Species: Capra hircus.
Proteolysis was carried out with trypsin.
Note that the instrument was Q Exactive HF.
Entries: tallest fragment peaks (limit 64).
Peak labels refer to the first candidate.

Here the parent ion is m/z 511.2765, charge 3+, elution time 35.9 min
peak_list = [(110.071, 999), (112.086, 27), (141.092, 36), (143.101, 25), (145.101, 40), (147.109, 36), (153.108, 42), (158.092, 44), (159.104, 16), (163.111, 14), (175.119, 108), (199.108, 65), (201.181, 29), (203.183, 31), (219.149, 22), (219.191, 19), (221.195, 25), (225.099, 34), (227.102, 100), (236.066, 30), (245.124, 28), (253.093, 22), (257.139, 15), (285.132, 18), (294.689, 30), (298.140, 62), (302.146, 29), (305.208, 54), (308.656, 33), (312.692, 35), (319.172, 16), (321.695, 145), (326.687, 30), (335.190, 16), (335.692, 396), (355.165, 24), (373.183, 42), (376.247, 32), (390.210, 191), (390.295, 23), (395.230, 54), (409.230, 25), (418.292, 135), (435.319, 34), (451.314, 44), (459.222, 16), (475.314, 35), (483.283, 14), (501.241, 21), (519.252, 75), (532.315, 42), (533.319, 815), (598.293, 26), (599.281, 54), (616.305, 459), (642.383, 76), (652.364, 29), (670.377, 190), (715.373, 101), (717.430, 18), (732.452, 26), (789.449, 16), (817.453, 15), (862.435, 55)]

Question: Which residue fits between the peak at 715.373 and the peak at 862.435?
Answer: Subtraction gives 147.062, which matches the residue mass of phenylalanine (F) (147.068).

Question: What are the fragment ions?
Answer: {"110.071": "imm(H)", "533.319": "b2", "616.305": "y6", "335.692": "b3^2", "390.210": "y4", "670.377": "b3", "418.292": "b1", "175.119": "y1", "715.373": "y7", "227.102": "int PE", "642.383": "a3", "519.252": "y5", "199.108": "int PE-CO", "298.140": "int PEA", "862.435": "y8", "599.281": "y6-NH3", "158.092": "y1-NH3", "373.183": "y4-NH3", "225.099": "int N[+0.9840]H-CO", "308.656": "y6^2", "326.687": "b3-H2O^2", "652.364": "b3-H2O", "302.146": "y3-NH3", "245.124": "y2-NH3", "112.086": "imm(R-NH3)", "598.293": "y6-H2O", "409.230": "b4^2", "253.093": "int N[+0.9840]H", "501.241": "y5-H2O", "285.132": "int HF", "319.172": "y3", "817.453": "b4", "257.139": "int HF-CO"}

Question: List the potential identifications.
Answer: [+304.2054]-LN[+0.9840]HFVPEAGSR, 0.99

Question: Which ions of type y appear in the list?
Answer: y1, y3, y4, y5, y6, y7 and y8.

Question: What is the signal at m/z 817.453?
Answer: The ion observed at m/z 817.453 is b4. It represents the first 4 residues (LNHF), charge 1+.

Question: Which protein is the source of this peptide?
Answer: Collagen alpha-3(VI) chain (A0A8C2RV80), residues 1722 to 1732; number of other genes with the same peptide: 9.

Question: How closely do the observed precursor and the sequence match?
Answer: Theoretical m/z 511.2772; mass error -1.4 ppm.